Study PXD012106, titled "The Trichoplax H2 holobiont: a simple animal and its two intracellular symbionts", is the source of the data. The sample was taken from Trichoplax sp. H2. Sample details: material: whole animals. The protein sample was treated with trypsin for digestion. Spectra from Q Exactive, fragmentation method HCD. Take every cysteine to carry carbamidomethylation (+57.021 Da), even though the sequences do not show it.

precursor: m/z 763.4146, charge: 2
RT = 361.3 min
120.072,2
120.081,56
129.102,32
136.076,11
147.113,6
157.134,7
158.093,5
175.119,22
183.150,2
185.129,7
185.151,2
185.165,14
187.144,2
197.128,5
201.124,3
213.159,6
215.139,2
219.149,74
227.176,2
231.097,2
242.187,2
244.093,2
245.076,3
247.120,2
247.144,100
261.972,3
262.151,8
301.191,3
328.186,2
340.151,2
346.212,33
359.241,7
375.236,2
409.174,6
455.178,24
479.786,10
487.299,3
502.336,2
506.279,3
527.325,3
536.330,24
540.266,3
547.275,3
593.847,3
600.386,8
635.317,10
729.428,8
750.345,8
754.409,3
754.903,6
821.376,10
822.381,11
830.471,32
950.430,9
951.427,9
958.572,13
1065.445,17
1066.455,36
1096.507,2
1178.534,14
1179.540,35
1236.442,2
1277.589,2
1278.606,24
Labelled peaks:
830.471	y7
536.330	y9 2+
455.178	b4
175.119	y1
958.572	y8
479.786	y8 2+
600.386	y5
729.428	y6
359.241	y3
754.903	precursor-NH3 2+
197.128	a2
158.093	y1-NH3
487.299	y4
754.409	precursor-H2O 2+
593.847	y10 2+
527.325	y9-H2O 2+
340.151	b3
ID: [Gln->pyro-Glu]-QLDDLKTELQALR
Est. probability: 99%
PTMs: cyclisation to pyroglutamate on the N-terminus
Calculated monoisotopic mass: 1524.8148 Da
Matched intensity: 23%
Order not fixed by the main ion series: Q1-D3, A11-L12